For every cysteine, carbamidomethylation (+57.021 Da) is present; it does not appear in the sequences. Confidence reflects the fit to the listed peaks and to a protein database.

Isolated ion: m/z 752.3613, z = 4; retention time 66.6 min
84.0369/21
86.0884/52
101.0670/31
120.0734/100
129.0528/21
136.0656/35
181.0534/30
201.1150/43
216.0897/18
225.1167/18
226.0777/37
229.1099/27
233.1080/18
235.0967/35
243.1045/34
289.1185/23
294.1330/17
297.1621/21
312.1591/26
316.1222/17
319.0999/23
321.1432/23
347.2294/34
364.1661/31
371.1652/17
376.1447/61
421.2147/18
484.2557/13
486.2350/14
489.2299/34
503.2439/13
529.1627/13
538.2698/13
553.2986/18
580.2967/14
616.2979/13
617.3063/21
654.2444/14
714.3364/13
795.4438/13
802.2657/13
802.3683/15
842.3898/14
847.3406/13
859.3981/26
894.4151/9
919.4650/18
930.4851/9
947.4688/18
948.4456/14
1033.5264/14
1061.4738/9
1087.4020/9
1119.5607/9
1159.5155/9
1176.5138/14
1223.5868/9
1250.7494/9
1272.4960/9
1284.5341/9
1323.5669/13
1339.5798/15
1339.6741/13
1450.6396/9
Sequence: DLM[+15.9949]LQNQIFSFVSQYDNNNQDESLK (0.90)
Modified residues: oxidation on M3
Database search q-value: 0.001
Precursor neutral mass: 3005.416 Da
Fragment annotation:
84.0369/21 unknown
86.0884/52 unknown
101.0670/31 unknown
120.0734/100 unknown
129.0528/21 unknown
136.0656/35 unknown
181.0534/30 unknown
201.1150/43 unknown
216.0897/18 unknown
225.1167/18 unknown
226.0777/37 unknown
229.1099/27 b2
233.1080/18 unknown
235.0967/35 unknown
243.1045/34 unknown
289.1185/23 unknown
294.1330/17 unknown
297.1621/21 unknown
312.1591/26 b3-64
316.1222/17 unknown
319.0999/23 unknown
321.1432/23 unknown
347.2294/34 y3
364.1661/31 unknown
371.1652/17 int. QNQ
376.1447/61 b3
421.2147/18 int. SFVS
484.2557/13 int. LQNQ
486.2350/14 unknown
489.2299/34 b4
503.2439/13 unknown
529.1627/13 unknown
538.2698/13 unknown
553.2986/18 b5-64
580.2967/14 unknown
616.2979/13 unknown
617.3063/21 b5
654.2444/14 unknown
714.3364/13 b6-17
795.4438/13 unknown
802.2657/13 unknown
802.3683/15 unknown
842.3898/14 b7-17
847.3406/13 unknown
859.3981/26 b7
894.4151/9 unknown
919.4650/18 unknown
930.4851/9 unknown
947.4688/18 y8
948.4456/14 unknown
1033.5264/14 unknown
1061.4738/9 y9
1087.4020/9 unknown
1119.5607/9 b9
1159.5155/9 y10-17
1176.5138/14 y10
1223.5868/9 unknown
1250.7494/9 unknown
1272.4960/9 unknown
1284.5341/9 unknown
1323.5669/13 unknown
1339.5798/15 y11
1339.6741/13 unknown
1450.6396/9 y12-17

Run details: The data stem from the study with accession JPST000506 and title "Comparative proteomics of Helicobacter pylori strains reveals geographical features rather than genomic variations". Recorded for this sample: organism: Helicobacter pylori. The peptides result from digestion with trypsin.